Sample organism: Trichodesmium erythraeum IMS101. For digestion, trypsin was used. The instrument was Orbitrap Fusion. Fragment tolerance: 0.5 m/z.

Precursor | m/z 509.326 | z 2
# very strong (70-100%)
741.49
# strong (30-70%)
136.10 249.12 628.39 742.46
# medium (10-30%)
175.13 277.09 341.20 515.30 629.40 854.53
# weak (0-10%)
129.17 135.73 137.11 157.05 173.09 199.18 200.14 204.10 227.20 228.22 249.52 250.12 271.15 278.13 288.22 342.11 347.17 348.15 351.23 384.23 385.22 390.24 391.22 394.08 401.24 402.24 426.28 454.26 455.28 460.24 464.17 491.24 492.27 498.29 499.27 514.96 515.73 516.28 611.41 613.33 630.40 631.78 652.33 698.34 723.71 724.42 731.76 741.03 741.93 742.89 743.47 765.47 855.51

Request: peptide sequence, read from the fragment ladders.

Precursor m/z 509.326 at 2+ works out to 1016.637 Da neutral mass.

y ladder from the C-terminus, baseline water + proton = 19.018:
y1 175.13: +156.11 = R
y2 288.22: +113.09 = L/I
y3 401.24: +113.02 = L/I
y4 515.30: +114.06 = N
y5 628.39: +113.09 = L/I
y6 741.49: +113.10 = L/I
y7 854.53: +113.04 = L/I
From the last y ion to the whole peptide (MH+): 163.11 = Y

This spectrum was matched to YILINLIR, which has a computed mass of 1016.638 Da. Telling L from I takes more than these masses.

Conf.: 0.99
Annotated peaks: [(175.13, "y1"), (249.12, "a2"), (271.15, "y2-NH3"), (277.09, "b2"), (288.22, "y2"), (401.24, "y3"), (402.24, "y3 M+1"), (498.29, "y4-NH3"), (499.27, "y4-NH3 M+1"), (515.30, "y4"), (628.39, "y5"), (629.40, "y5 M+1"), (724.42, "y6-NH3"), (741.49, "y6"), (854.53, "y7"), (855.51, "y7 M+1")]